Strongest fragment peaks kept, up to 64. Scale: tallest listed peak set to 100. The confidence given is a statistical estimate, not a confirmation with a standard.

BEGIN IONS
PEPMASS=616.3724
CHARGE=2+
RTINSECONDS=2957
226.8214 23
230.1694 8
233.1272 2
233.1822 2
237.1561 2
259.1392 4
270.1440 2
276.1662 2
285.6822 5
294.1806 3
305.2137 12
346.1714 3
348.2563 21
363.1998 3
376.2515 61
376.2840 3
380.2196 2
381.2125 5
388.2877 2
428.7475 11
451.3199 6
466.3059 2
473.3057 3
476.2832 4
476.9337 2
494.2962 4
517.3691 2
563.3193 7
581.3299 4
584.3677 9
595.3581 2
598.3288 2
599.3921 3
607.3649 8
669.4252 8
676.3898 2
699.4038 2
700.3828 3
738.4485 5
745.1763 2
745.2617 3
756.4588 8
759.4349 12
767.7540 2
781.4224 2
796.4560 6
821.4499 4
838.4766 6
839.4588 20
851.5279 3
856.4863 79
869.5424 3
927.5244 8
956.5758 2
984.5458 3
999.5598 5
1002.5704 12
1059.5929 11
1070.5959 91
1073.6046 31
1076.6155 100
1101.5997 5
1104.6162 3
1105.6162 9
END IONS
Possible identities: {"(+304.21)-APPVSISTR": 0.99}
Mods: a TMTpro tag on the N-terminus; Molecular formula: C48[13C]7H95N13[15N]2O16; Calculated monoisotopic mass: 1230.7257 Da; Bond coverage: 6 of 8; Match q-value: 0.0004; Protein: diguanylate cyclase (Bd3125, Q6MIM9); Position in protein: 169-177; Measured neutral mass: 1230.730 Da; Order taken from the database: P3-V4, T8-R9
Labelled peaks:
276.1662,y2
363.1998,y3
476.2832,y4
563.3193,y5
759.4349,y7
380.2196,y7(2+)
856.4863,y8
428.7475,y8(2+)
376.2515,b1
473.3057,b2
669.4252,b4
756.4588,b5
869.5424,b6
956.5758,b7
259.1392,y2-NH3
346.1714,y3-NH3
838.4766,y8-H2O
839.4588,y8-NH3
738.4485,b5-H2O
851.5279,b6-H2O
348.2563,a1
607.3649,p-H2O(2+)
294.1806,PPV internal
381.2125,PPVS internal
494.2962,PPVSI internal
581.3299,PPVSIS internal
305.2137,whole tag

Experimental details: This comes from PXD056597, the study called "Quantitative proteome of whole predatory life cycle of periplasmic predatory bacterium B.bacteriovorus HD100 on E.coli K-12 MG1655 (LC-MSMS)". Species of origin: Bdellovibrio bacteriovorus HD100. Recorded for this sample: strain: HD100 and K-12 MG1655; material: cell pellet; genotype: wild type; medium: Ca/HEPES buffer. The protease used was trypsin. The data come from Orbitrap Fusion Lumos.